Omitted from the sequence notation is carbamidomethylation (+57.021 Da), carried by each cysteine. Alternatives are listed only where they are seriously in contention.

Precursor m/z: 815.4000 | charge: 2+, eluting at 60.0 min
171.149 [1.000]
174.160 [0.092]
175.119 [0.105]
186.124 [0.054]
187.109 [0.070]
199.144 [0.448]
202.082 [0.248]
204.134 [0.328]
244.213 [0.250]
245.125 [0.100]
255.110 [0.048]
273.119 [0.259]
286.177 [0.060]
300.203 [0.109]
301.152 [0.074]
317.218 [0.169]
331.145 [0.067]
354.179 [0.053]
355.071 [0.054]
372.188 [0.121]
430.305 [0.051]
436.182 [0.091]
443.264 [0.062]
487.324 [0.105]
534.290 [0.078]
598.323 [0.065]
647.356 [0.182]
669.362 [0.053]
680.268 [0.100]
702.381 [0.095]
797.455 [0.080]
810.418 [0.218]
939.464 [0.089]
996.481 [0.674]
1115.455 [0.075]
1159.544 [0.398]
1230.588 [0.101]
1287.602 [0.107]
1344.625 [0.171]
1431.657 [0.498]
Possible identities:
  VVSGGAYGEYCGLIGK [0.99]
Mods: only the fixed ones
Formula: C72H112N18O23S
Monoisotopic mass: 1628.7868 Da
Precursor mass error: -0.9 ppm
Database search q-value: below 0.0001
Taxon: Entamoeba histolytica
Observed mass: 1628.785 Da
Residues the ladder does not order: G15-K16
Labelled peaks:
171.149: a2
186.124: y2-H2O
187.109: y2-NH3
199.144: b2
202.082: int(SGG)
204.134: y2
273.119: int(SGGA)
286.177: b3
301.152: int(VSGG)
317.218: y3
331.145: int(CGL)
430.305: y4
487.324: y5
647.356: y6
810.418: y7
939.464: y8
996.481: y9
1159.544: y10
1230.588: y11
1287.602: y12
1344.625: y13
1431.657: y14

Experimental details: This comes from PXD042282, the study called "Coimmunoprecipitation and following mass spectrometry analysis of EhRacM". Sample source (organism): Entamoeba histolytica HM-1:IMSS. Sample details: strain: HM-1:IMSS; material: trophozoites; genotype: HA-EhRacM overexpression; treatment: DSP crosslinking; medium: BIS medium; extract: anti-HA co-immunoprecipitation eluate. The proteins underwent trypsin digestion. The experiment used Orbitrap Fusion Lumos as its mass spectrometer.